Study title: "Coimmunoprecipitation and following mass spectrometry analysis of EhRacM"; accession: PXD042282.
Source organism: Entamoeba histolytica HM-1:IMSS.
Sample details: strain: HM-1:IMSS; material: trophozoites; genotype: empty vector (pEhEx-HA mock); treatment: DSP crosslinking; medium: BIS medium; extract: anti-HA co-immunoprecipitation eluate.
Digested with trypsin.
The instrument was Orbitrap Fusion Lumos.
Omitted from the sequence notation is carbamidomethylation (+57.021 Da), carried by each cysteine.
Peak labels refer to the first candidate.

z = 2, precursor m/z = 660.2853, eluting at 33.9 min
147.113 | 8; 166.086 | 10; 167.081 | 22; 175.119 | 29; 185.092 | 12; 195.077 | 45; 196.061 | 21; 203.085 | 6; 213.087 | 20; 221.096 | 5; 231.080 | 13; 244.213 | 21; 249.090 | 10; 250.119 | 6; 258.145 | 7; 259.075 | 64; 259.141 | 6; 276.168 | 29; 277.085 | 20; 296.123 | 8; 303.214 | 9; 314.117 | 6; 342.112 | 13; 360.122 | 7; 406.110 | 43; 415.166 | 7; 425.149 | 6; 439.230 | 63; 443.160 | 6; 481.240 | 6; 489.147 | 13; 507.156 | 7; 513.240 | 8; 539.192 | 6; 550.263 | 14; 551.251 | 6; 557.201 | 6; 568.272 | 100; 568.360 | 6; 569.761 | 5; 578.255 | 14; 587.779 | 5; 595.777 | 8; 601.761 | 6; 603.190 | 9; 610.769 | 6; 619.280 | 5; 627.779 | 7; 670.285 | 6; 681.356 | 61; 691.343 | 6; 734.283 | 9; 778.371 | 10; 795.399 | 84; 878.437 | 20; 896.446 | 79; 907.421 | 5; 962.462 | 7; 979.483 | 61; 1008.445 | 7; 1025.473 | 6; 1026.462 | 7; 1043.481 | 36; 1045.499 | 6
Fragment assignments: y1 +R 175.12, y2 +T 276.17, y3 +Y 439.23, y4 +E 568.27, y5 +I 681.36, y6 +N 795.40, y7 +T 896.45, y8 +M[Oxidation] 1043.48, b2 +EM[Oxidation] 277.09, y2-NH3 259.14, y4-H2O 550.26, y4-NH3 551.25, y6-NH3 778.37, y7-H2O 878.44, y8-CH4SO 979.48, y8-H2O 1025.47, y8-NH3 1026.46, y8-H2O²⁺ 513.24, b2-CH4SO 213.09, b2-H2O 259.08, b3-CH4SO 360.12, b3-H2O 406.11, b4-H2O 507.16, b6-H2O 734.28, a2 249.09
Possible identities:
- EM[Oxidation]M[Oxidation]TNIEYTR (99%)
Error: +2.1 ppm; Share of listed intensity explained: 68%; Backbone bonds with an ion: 8 of 9; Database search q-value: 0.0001; Protein match: Alpha-amylase family protein (EHI_023360, C4LUP7); Position in protein: 461-470; Protein's organism: Entamoeba histolytica; Order not fixed by the main ion series: E1-M2